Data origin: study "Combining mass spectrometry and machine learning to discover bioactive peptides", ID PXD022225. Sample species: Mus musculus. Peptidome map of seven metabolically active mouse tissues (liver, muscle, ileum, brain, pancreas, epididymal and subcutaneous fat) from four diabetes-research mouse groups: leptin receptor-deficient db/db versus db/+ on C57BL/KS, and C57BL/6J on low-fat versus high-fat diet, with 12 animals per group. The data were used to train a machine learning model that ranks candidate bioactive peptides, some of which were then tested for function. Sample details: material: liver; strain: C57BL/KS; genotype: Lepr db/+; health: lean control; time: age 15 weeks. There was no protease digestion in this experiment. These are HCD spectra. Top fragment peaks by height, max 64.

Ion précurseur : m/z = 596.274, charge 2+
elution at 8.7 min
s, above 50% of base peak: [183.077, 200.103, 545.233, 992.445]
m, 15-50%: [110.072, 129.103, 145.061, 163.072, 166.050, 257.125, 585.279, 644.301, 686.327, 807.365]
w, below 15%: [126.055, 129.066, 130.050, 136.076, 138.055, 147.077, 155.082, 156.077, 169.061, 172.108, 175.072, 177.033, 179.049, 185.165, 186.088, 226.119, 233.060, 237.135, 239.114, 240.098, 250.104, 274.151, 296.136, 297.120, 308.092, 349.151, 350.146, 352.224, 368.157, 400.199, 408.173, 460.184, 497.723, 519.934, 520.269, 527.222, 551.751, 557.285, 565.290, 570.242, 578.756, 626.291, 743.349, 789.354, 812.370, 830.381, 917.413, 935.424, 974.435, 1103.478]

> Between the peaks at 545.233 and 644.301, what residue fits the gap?
Gap: 99.068 | Match: valine (V) | Residue mass: 99.068

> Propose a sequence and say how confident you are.
* AQGQYVHTGSSG [very strong]

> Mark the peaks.
163.07 -> y2; 250.10 -> y3; 408.17 -> y5; 545.23 -> y6; 644.30 -> y7; 807.37 -> y8; 935.42 -> y9; 992.45 -> y10; 200.10 -> b2; 257.13 -> b3; 145.06 -> y2-H2O; 527.22 -> y6-H2O; 626.29 -> y7-H2O; 789.35 -> y8-H2O; 917.41 -> y9-H2O; 974.44 -> y10-H2O; 1103.48 -> y11-NH3; 551.75 -> y11-H2O++; 183.08 -> b2-NH3; 239.11 -> b3-H2O; 240.10 -> b3-NH3; 368.16 -> b4-NH3; 172.11 -> a2; 147.08 -> internal SS-CO; 175.07 -> internal SS; 186.09 -> internal QG; 237.14 -> internal VH; 296.14 -> internal HTG; 349.15 -> internal GQY; 400.20 -> internal YVH; 110.07 -> immonium H; 136.08 -> immonium Y

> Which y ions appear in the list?
y2, y3, y5, y6, y7, y8, y9 and y10.